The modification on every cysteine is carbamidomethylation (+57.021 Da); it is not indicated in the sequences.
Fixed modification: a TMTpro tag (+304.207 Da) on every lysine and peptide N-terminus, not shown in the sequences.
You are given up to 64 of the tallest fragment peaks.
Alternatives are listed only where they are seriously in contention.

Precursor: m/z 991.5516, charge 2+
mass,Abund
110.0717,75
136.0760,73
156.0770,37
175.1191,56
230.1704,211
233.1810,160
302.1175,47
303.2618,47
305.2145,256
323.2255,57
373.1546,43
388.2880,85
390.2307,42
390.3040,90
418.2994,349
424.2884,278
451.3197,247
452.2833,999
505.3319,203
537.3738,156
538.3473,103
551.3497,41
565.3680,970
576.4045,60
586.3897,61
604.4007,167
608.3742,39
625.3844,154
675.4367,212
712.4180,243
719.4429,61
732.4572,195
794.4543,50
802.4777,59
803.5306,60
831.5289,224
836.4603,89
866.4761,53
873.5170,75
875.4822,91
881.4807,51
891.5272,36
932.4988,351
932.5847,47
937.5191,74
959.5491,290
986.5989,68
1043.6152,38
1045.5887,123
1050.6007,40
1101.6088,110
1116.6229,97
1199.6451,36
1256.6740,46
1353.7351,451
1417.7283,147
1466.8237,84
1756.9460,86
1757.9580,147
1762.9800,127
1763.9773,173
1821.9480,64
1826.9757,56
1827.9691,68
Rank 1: FLPGM(ox)AIGYSSSK
Probability correct: 0.99
Also possible: -
PTMs: oxidation on M5
Calculated mass: 1981.0840 Da
Precursor error: +2.4 ppm
Bond coverage: 11 of 12
Protein's organism: Homo sapiens
Precursor neutral mass: 1981.089 Da
Order not fixed by the main ion series: P3-G4
What each peak is: 452.28 b1; 565.37 b2; 1353.74 y11-CH4SO; 932.50 y6; 959.55 precursor-CH4SO^2; 424.29 a1; 305.21 tag ion; 451.32 y1; 712.42 y4; 537.37 a2; 625.38 y3; 1417.73 y11; 1045.59 y7; 538.35 y2; 1116.62 y8; 875.48 y5; 1466.82 y12-CH4SO; 873.52 b6-CH4SO; 937.52 b6; 136.08 imm. Y; 986.60 b7-CH4SO; 719.44 b4; 802.48 b5-CH4SO; 866.48 b5; 302.12 int PGM(ox); 1256.67 y10-CH4SO; 373.15 int PGM(ox)A; 1050.60 b7; 1043.62 b8-CH4SO

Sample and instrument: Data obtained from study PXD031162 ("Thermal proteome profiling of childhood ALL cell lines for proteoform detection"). The sample under study is from Homo sapiens. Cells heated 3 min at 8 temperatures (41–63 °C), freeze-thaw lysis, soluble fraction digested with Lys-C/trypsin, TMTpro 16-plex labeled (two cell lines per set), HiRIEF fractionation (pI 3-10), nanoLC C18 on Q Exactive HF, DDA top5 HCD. Sample conditions: material: cells; health: childhood B cell precursor acute lymphoblastic leukemia; extract: soluble protein after heat treatment; fraction: 55. Proteolysis: trypsin. The mass spectrometer used was Q Exactive HF, with HCD as the fragmentation method.